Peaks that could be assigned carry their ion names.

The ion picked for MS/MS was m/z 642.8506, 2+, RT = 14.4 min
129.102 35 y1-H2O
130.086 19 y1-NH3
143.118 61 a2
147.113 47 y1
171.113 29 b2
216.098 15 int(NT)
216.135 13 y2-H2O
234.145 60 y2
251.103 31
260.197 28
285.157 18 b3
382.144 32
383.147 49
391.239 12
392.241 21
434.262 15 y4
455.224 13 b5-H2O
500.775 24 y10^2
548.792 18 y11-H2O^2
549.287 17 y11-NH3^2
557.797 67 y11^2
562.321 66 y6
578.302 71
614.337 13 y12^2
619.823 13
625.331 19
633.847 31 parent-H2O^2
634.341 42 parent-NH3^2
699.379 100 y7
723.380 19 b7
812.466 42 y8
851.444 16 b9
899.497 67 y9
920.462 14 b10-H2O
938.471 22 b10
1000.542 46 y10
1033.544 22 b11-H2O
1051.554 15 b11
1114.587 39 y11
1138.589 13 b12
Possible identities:
  GLNTSLHGASISK | 99%
Modified residues: none
Elemental formula: C54H93N17O19
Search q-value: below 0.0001
Protein's organism: Methanococcus maripaludis
Stretches of unproven order: G8-A9

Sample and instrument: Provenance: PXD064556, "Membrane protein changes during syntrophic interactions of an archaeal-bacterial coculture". The study's record names Nitratidesulfovibrio vulgaris str. Hildenborough and Methanococcus maripaludis S2. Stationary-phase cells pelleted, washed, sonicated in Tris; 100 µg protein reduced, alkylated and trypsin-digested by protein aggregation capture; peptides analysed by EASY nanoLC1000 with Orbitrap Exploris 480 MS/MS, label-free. Sample conditions: treatment: monoculture; material: whole cells; medium: CCMA medium, anaerobic, 37 °C; time: stationary phase. The proteins were cleaved with trypsin. Measured on Orbitrap Exploris 480 (HCD).